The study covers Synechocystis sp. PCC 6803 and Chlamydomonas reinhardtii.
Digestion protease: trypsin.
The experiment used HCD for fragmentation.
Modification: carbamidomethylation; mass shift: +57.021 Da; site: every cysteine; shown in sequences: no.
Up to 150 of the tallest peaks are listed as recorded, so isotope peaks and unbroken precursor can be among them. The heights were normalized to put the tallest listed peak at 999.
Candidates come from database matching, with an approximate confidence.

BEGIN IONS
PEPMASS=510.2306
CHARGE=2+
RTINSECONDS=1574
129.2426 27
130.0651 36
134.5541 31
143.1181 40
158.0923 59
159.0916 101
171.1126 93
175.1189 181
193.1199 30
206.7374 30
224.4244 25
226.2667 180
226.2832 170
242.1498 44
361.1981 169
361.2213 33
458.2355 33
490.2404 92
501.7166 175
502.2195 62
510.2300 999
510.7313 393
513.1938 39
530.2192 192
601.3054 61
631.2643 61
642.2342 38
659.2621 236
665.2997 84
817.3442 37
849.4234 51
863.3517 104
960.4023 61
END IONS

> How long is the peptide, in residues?
7 amino acid residues.

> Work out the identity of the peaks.
mz,ion
158.0923,y(1)-NH3+
159.0916,imm. W
175.1189,y(1)+
361.1981,y(2)+
490.2404,y(3)+
501.7166,prec-NH3++
502.2195,prec-NH3++ iso1
510.2300,prec++
510.7313,prec++ iso1
513.1938,b(4)-NH3+
530.2192,b(4)+
631.2643,a(5)+
642.2342,b(5)-NH3+
659.2621,b(5)+
863.3517,y(6)+

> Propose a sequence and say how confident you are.
1) REEDEWR, very strong